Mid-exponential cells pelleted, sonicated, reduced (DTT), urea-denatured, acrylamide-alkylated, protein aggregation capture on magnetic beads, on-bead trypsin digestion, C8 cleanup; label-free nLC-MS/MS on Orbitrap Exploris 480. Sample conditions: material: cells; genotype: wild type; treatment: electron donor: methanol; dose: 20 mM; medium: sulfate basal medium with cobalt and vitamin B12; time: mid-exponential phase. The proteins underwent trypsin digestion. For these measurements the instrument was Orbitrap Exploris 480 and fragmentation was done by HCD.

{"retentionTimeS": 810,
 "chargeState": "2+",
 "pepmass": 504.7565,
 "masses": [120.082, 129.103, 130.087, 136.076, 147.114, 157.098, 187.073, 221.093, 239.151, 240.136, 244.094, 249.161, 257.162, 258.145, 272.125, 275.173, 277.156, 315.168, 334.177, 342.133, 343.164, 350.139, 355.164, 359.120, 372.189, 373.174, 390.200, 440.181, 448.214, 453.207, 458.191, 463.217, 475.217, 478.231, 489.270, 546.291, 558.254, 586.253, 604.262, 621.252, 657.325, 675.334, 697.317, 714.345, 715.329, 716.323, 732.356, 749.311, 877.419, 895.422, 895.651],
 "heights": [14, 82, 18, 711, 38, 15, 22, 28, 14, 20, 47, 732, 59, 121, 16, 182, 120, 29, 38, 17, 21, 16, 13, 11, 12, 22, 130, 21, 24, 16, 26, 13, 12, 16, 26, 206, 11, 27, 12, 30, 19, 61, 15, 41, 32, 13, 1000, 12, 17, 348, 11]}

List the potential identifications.
LYGEGVDQK
Reliability: 0.99
Next best: nothing close

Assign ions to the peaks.
147.114 y1 +K
275.173 y2 +Q
390.200 y3 +D
489.270 y4 +V
546.291 y5 +G
675.334 y6 +E
732.356 y7 +G
895.422 y8 +Y
448.214 y8^2
277.156 b2 +LY
334.177 b3 +G
463.217 b4 +E
129.103 y1-H2O
130.087 y1-NH3
257.162 y2-H2O
258.145 y2-NH3
372.189 y3-H2O
373.174 y3-NH3
657.325 y6-H2O
714.345 y7-H2O
715.329 y7-NH3
716.323 b7-H2O
249.161 a2
157.098 int(GV)
187.073 int(GE)
221.093 int(YG)
244.094 int(DQ)
272.125 int(GVD)
343.164 int(VDQ)
350.139 int(YGE)
136.076 immonium Y

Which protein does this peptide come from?
CTP synthase (pyrG, A0A4P6HL46, Solidesulfovibrio carbinolicus), residues 251 to 259.